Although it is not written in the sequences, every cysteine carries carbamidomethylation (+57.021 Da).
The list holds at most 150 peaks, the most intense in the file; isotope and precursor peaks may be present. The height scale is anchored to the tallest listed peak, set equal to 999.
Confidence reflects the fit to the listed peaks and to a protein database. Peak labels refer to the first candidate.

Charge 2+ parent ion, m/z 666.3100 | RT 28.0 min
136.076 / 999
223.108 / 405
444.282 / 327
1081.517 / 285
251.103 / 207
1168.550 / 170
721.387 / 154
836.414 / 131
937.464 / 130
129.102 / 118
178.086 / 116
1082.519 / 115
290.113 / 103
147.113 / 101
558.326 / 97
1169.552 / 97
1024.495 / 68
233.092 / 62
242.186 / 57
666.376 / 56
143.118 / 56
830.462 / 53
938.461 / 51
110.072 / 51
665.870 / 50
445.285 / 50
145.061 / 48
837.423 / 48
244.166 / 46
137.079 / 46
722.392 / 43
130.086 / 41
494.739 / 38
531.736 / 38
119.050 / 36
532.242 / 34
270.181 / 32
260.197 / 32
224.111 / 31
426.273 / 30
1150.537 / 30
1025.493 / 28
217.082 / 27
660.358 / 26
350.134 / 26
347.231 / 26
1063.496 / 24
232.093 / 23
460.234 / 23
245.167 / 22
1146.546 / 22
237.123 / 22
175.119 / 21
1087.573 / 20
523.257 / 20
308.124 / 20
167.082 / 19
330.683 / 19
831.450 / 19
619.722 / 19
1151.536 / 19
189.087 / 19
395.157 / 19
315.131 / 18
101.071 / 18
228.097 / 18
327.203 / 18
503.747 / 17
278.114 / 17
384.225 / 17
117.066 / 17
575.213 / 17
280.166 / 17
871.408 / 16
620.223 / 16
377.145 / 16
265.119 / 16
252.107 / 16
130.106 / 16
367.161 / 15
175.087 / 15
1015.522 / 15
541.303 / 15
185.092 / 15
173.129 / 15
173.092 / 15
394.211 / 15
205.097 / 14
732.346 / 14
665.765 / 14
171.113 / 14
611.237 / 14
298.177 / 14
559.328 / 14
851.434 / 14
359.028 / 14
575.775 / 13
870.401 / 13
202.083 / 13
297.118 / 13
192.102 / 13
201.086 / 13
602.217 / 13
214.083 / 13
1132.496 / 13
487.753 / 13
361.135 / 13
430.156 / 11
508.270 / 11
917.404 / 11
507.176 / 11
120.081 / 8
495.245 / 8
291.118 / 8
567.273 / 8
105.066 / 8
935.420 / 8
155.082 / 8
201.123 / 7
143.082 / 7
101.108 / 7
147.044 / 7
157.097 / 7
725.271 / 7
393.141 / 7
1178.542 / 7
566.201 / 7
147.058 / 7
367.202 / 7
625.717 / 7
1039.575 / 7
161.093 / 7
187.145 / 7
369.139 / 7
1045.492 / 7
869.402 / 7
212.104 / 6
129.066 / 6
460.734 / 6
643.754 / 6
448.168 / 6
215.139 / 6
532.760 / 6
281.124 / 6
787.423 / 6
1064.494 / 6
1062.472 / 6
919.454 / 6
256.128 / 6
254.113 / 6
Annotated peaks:
- imm(K), 101.108
- int. SG-28, 117.066
- y1-18, 129.102
- y1-17, 130.086
- y1-18 isotope, 130.106
- imm(Y), 136.076
- imm(Y) isotope, 137.079
- int. SG, 145.061
- y1, 147.113
- int. PS-28, 157.097
- int. ST-28, 161.093
- int. PS-18, 167.082
- int. SL-28, 173.129
- int. PS, 185.092
- int. ST, 189.087
- int. SL, 201.123
- int. NP, 212.104
- int. SGS-18, 214.083
- int. TN[+0.9840], 217.082
- a2, 223.108
- a2 isotope, 224.111
- int. SGS, 232.093
- b2-18, 233.092
- y2-18, 242.186
- b2, 251.103
- b2 isotope, 252.107
- y2, 260.197
- int. YN, 278.114
- int. PSL-18, 280.166
- b3-18, 290.113
- b3-18 isotope, 291.118
- int. PSL, 298.177
- b3, 308.124
- y3, 347.231
- int. GSTN[+0.9840], 361.135
- a4, 367.161
- b4-18, 377.145
- int. N[+0.9840]YN, 393.141
- b4, 395.157
- y4-18, 426.273
- y4, 444.282
- y4 isotope, 445.285
- y8-18^2, 460.234
- y8-18^2 isotope, 460.734
- y9-18^2, 503.747
- y5-17, 541.303
- y5, 558.326
- y5 isotope, 559.328
- y11-18^2, 575.775
- b6, 611.237
- y6, 721.387
- y6 isotope, 722.392
- y7, 836.414
- y7 isotope, 837.423
- y8-18, 919.454
- y8, 937.464
- y8 isotope, 938.461
- y9, 1024.495
- y9 isotope, 1025.493
- y10, 1081.517
- y10 isotope, 1082.519
- y11-18, 1150.537
- y11-18 isotope, 1151.536
- y11, 1168.550
- y11 isotope, 1169.552
Possible sequences: {"YSGSTN[+0.9840]YNPSLK": "99%"}
Mods: deamidation on N6
Monoisotopic mass: 1330.6041 Da
Precursor mass error: +1.0 ppm
Backbone bonds with an ion: 11 of 11
Measured neutral mass: 1330.605 Da

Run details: Sample species: Homo sapiens. The sample: material: serum antibodies; clinical group: pemphigus; extract: desmoglein affinity-purified (bound) fraction; method: LC-MS/MS, Q Exactive Plus. Fragmentation = HCD.